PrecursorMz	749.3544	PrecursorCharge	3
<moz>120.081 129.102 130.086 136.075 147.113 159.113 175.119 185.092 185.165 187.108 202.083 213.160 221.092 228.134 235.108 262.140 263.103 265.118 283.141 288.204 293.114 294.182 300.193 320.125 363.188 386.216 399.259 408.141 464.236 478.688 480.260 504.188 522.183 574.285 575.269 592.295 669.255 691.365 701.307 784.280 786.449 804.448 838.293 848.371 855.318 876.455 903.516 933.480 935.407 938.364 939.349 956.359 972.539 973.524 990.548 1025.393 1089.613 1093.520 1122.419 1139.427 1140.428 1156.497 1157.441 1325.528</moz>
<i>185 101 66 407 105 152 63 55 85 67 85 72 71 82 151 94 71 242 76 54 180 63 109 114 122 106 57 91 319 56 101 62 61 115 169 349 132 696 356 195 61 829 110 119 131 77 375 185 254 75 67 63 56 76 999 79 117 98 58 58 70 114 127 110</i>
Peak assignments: immonium F (120.081) | y1-H2O (129.102) | y1-NH3 (130.086) | immonium Y (136.075) | y1 (147.113) | int VS-CO (159.113) | int VL-CO (185.165) | int VS (187.108) | int SN (202.083) | int VL (213.160) | int VQ (228.134) | int FD-CO (235.108) | y2 (262.140) | int FD (263.103) | a2 (265.118) | b2 (293.114) | int SVL (300.193) | y3 (363.188) | int VSVL (399.259) | b3 (408.141) | y4 (464.236) | b4 (522.183) | y5-H2O (574.285) | y5-NH3 (575.269) | y5 (592.295) | b5 (669.255) | y6 (691.365) | b6 (784.280) | y7 (804.448) | b7-NH3 (838.293) | b7 (855.318) | y8 (903.516) | b8 (956.359) | y9-H2O (972.539) | y9-NH3 (973.524) | y9 (990.548) | b9-H2O (1025.393) | y10 (1089.613) | b10-H2O (1139.427) | b10-H2O isotope (1140.428) | b10 (1157.441) | b12-H2O (1325.528)
Hits: {"YEDNFDATSNVSVLVQTTDK": 0.99}
Theoretical neutral mass: 2245.0386 Da | Mass error: +1.2 ppm | Explained intensity: 77% | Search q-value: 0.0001 | Residues the ladder does not order: Y1-E2, S9-N10

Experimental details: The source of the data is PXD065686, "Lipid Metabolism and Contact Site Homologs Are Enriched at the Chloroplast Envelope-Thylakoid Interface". The analysed material came from Lathyrus oleraceus. Sample conditions: material: chloroplast membrane fraction; extract: sucrose gradient membrane fraction, in-gel tryptic digest. The sample was digested using trypsin. The instrument was Orbitrap Eclipse.